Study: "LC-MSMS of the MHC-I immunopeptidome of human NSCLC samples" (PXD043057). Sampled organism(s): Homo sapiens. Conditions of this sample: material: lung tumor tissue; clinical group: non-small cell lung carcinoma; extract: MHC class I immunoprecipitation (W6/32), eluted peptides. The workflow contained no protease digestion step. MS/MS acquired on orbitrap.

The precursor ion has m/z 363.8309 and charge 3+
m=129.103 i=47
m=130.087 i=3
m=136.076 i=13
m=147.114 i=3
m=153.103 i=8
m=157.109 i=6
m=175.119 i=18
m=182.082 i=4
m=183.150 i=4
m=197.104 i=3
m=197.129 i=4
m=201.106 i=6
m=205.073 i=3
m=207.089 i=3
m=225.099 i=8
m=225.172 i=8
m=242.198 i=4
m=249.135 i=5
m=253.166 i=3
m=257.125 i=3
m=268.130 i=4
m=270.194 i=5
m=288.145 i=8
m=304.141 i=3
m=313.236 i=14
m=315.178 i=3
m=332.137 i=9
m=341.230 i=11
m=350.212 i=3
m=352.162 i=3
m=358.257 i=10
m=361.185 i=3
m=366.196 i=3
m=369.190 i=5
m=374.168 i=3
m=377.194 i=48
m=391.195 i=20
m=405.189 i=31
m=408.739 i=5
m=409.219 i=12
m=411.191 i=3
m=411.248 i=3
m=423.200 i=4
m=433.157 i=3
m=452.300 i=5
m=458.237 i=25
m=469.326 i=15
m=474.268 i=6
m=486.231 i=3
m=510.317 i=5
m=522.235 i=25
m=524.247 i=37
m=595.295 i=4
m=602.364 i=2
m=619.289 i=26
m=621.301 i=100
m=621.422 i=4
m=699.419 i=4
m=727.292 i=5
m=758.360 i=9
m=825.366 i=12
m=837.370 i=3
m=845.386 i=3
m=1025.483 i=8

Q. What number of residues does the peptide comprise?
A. 9 residues long.

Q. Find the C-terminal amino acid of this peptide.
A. That is tyrosine (Y).

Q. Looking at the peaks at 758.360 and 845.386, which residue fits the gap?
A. The gap amounts to 87.026; the matching residue is serine (S) at residue mass 87.032.

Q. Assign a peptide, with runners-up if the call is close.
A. M(ox)PSHPDRAY - high, 99%

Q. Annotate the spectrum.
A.
mz,ion
182.08,y1
409.22,y3
524.25,y4
621.30,y5
758.36,y6
845.39,y7
423.20,y7(2+)
837.37,b7
268.13,b3-CH4SO
405.19,b4-CH4SO
369.19,PDR internal
136.08,imm(Y)
Probably co-isolated: RLAKPMSER, charge 3, m/z 363.21; its peaks: y1 175.12, b2 270.19, b3 341.23, y3 391.20, b4 469.33, y4 522.24, y5 619.29